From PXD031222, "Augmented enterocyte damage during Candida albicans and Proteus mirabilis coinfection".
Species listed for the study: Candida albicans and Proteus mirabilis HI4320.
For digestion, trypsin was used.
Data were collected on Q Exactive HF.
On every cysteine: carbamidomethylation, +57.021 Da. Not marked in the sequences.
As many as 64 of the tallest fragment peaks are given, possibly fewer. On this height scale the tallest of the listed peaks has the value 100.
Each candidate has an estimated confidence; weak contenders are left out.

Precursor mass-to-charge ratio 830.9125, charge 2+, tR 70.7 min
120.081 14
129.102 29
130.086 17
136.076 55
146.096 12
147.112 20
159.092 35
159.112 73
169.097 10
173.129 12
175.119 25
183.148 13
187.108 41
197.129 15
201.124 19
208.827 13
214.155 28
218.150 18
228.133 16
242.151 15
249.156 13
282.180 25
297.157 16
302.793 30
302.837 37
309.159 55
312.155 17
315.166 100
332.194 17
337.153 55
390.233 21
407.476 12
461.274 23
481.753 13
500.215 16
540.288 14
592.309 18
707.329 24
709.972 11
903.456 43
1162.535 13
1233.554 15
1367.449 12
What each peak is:
- 147.112: y1
- 218.150: y2
- 390.233: y4
- 461.274: y5
- 592.309: y6
- 707.329: y7
- 903.456: y9
- 1162.535: y12
- 1233.554: y13
- 187.108: b2
- 315.166: b3
- 129.102: y1-H2O
- 130.086: y1-NH3
- 201.124: y2-NH3
- 169.097: b2-H2O
- 297.157: b3-H2O
- 159.112: a2
- 197.129: int PV
- 214.155: int QI-CO
- 228.133: int VQ
- 242.151: int QI
- 312.155: int DPV
Best match: SVQIAGSDPVDMATAAK
Confidence: very strong, 99%
Elemental formula: C69H117N19O26S; Error: -2.0 ppm; Matched intensity: 55%; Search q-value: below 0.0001; Protein: tRNA-dihydrouridine synthase B (dusB, B4EX22); Location: 68-84; Protein's organism: Proteus mirabilis; Observed mass: 1659.810 Da; Order not shown by the fragments: S1-V2, G6-D8, P9-V10, T14-A15